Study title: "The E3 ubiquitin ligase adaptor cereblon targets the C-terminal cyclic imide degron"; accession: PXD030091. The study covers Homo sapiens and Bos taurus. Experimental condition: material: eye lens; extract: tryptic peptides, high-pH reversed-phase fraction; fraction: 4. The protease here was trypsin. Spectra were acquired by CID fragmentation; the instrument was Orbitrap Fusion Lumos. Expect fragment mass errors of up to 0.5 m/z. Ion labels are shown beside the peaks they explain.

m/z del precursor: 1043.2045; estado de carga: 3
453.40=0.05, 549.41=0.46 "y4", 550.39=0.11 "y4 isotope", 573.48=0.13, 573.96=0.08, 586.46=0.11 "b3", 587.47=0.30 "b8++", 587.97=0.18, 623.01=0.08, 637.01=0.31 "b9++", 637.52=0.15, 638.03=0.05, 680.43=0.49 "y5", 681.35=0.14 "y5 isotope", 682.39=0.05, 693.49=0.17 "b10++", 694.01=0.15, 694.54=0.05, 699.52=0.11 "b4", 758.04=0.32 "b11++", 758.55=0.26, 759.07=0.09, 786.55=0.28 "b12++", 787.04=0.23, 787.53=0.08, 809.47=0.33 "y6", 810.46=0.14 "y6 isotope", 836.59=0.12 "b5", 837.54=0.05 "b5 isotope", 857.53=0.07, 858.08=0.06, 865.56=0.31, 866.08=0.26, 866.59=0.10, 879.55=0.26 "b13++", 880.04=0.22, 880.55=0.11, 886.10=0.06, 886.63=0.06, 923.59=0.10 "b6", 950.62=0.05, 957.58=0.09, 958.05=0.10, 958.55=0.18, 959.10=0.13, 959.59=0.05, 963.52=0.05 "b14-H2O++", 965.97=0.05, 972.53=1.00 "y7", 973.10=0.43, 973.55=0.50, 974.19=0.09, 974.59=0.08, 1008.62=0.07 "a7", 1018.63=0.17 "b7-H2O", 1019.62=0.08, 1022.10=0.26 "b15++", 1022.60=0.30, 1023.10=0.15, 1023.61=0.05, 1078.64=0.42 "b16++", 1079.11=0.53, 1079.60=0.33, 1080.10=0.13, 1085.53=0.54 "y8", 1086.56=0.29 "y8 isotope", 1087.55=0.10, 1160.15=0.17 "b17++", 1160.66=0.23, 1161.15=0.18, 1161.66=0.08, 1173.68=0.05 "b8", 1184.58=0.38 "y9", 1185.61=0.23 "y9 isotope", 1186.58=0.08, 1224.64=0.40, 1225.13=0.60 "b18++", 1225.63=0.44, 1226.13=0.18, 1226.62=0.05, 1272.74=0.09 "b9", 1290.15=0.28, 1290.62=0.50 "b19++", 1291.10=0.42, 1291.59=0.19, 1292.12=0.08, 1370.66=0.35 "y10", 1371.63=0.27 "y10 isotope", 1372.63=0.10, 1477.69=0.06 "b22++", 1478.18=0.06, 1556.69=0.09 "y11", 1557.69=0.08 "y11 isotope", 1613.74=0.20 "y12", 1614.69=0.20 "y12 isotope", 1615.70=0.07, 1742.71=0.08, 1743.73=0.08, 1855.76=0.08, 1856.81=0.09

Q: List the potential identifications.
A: (tmt)-LNELHSLHVLEGWWVLYEMPNYR [secure, 99%]

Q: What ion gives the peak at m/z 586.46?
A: m/z 586.46 is identified as b3, representing the first 3 residues (LNE), charge 1+.